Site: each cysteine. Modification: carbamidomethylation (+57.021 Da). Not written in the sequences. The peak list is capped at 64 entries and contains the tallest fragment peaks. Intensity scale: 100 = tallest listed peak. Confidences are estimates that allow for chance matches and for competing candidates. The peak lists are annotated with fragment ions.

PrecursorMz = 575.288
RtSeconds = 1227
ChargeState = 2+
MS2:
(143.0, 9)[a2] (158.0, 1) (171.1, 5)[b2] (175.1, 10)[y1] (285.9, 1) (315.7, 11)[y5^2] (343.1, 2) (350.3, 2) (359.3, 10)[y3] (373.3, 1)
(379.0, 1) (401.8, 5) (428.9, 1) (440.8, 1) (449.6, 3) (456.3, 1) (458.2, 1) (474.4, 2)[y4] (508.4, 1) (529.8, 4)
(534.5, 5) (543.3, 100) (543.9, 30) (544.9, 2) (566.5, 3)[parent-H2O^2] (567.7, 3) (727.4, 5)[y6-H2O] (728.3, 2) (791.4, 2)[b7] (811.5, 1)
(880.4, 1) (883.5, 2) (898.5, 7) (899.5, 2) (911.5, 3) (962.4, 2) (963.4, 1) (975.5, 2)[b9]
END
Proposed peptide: AVSM[+15.9949]DRDALR (confidence 0.99)
Molecular formula: C45H80N16O17S; Theoretical neutral mass: 1148.5608 Da; Protein: CRP-like cAMP-activated global transcriptional regulator (MSMEI_6029, I7GFH6); Position in protein: 101-110

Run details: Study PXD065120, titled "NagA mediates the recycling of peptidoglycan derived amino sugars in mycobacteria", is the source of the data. The sample derives from Mycolicibacterium smegmatis. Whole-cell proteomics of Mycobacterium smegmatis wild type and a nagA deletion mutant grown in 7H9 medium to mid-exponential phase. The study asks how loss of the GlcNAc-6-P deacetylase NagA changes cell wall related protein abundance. Experimental condition: material: whole cells; medium: Middlebrook 7H9; time: mid-exponential phase (OD600 0.8); genotype: nagA deletion mutant. Protease: trypsin. Tandem mass spectra were obtained on Orbitrap Fusion. Fragment m/z values are accurate only to about 0.5.